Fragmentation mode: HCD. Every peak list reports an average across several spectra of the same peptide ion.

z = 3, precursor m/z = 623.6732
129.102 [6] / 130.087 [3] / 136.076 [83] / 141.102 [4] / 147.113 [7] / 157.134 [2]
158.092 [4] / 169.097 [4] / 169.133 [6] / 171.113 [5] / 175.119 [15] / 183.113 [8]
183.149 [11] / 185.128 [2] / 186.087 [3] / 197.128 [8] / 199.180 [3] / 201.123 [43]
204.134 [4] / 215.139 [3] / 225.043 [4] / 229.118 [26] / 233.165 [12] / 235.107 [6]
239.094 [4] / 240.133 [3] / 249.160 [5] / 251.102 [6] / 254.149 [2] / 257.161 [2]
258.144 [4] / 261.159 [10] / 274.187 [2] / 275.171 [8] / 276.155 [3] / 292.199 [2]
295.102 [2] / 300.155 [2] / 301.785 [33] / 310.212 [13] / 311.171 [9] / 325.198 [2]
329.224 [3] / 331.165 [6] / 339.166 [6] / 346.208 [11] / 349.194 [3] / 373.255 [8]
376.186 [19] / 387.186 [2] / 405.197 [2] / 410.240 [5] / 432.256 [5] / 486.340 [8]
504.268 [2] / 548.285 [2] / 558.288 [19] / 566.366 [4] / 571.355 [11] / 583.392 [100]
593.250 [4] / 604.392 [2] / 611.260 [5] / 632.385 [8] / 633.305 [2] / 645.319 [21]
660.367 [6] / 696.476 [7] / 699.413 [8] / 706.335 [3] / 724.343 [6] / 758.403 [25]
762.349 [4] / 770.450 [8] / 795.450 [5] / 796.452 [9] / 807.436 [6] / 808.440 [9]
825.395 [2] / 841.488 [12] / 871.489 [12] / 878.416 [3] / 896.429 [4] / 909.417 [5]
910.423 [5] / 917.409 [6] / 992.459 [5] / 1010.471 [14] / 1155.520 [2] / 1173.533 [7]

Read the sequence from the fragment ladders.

Precursor record: m/z 623.6732 | charge 3+ | neutral mass 1867.998 Da.

y series | from C-terminus | start H2O + H+ (19.018):
y1 175.119: +156.101 = R
y2 274.187: +99.068 = V
y3 373.255: +99.068 = V
y4 486.340: +113.085 = L/I
y5 583.392: +97.052 = P
y6 696.476: +113.084 = L/I
Whole peptide (MH+) minus the last y ion: 1172.53 = a gap that this step does not resolve

b ladder (N-terminus first), start = proton (1.007):
b2 229.118: +228.111 = a gap that fits D + L/I, or E + V, or M + P (order open)
b? 611.260: +382.142 = a gap that this step does not resolve
b? 724.343: +113.083 = L/I
b? 825.395: +101.052 = T
b? 896.429: +71.034 = A
b? 1010.471: +114.042 = N
b? 1173.533: +163.062 = Y

Putting the steps together: (228.111 Da)(382.142 Da)LTANYLPLVVR. This is not a full sequence. Each L may be isoleucine.

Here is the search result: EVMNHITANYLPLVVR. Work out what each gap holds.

228.111 Da is EV, whose residues add up to 228.111.
382.142 Da is MNH, whose residues add up to 382.142.
Calculated mass 1867.998 Da; observed 1867.998 Da.

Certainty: 0.99
Fragment ions:
175.119,y1 +R
274.187,y2 +V
373.255,y3 +V
486.340,y4 +L
583.392,y5 +P
292.199,y5^2+
696.476,y6 +L
229.118,b2 +EV
611.260,b5 +MNH
724.343,b6 +I
825.395,b7 +T
896.429,b8 +A
1010.471,b9 +N
1173.533,b10 +Y
158.092,y1-NH3
257.161,y2-NH3
566.366,y5-NH3
593.250,b5-H2O
706.335,b6-H2O
878.416,b8-H2O
992.459,b9-H2O
1155.520,b10-H2O
201.123,a2
186.087,internal AN
197.128,internal IT-H2O
215.139,internal IT
310.212,internal PLV
136.076,Imm-Y